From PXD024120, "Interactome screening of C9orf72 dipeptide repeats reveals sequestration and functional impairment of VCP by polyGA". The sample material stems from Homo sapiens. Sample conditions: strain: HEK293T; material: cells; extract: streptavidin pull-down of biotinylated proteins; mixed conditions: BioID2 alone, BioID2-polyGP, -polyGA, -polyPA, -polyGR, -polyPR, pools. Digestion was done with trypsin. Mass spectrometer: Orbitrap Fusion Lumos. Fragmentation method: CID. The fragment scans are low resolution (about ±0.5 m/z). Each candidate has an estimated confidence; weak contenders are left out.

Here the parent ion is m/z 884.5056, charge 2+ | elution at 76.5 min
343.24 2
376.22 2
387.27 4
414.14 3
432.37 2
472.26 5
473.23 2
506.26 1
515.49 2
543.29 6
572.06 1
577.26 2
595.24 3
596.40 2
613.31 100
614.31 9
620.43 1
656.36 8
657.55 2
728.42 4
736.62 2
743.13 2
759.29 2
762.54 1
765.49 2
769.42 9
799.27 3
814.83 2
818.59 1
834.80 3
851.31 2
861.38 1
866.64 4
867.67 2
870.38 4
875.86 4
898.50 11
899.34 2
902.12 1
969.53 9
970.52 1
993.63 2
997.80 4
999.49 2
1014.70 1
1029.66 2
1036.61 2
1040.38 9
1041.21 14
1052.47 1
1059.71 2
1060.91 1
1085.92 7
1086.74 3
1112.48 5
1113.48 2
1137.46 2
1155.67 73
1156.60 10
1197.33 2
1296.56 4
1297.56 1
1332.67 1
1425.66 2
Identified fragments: no assignments
Match: no reliable match